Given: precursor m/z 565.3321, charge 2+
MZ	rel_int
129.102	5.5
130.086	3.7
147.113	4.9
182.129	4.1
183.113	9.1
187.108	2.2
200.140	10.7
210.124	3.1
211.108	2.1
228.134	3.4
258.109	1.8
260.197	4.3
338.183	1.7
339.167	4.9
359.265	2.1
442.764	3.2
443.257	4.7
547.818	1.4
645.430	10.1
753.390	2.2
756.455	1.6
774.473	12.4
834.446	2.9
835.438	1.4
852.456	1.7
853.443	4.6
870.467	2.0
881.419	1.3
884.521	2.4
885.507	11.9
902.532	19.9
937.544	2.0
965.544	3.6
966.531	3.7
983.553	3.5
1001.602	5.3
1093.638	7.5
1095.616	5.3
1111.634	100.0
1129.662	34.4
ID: QVQEGTKVLK (very strong)
Mods: none
Protein: Cytoskeleton-associated protein 2 (CKAP2, Q8WWK9)
Species: Homo sapiens
What each peak is: 1129.662 -> precursor | 902.532 -> y8 | 774.473 -> y7 | 885.507 -> y8-NH3 | 200.140 -> a2 | 645.430 -> y6 | 129.102 -> y1-H2O | 1001.602 -> y9 | 339.167 -> b3-NH3 | 147.113 -> y1 | 443.257 -> y8-NH3 2+ | 853.443 -> b8-NH3 | 260.197 -> y2 | 966.531 -> b9-NH3 | 130.086 -> y1-NH3 | 965.544 -> b9-H2O | 983.553 -> b9 | 228.134 -> b2 | 442.764 -> y8-H2O 2+ | 210.124 -> b2-H2O | 884.521 -> y8-H2O | 753.390 -> b7-H2O | 359.265 -> y3 | 211.108 -> b2-NH3 | 870.467 -> b8 | 258.109 -> internal QE | 852.456 -> b8-H2O | 338.183 -> b3-H2O | 756.455 -> y7-H2O

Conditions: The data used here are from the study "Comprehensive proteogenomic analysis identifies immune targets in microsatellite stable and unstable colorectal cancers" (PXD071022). The biological source of the sample is Homo sapiens. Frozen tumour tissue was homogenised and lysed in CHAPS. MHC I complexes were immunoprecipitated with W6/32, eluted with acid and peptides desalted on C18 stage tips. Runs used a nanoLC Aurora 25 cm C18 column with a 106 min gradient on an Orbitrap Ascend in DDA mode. Conditions of this sample: material: primary tumor tissue (colon); clinical group: colorectal adenocarcinoma; extract: HLA class I peptides (W6/32 immunoprecipitation). Sample preparation did not include digestion with a protease. The peptides were measured on Orbitrap Ascend.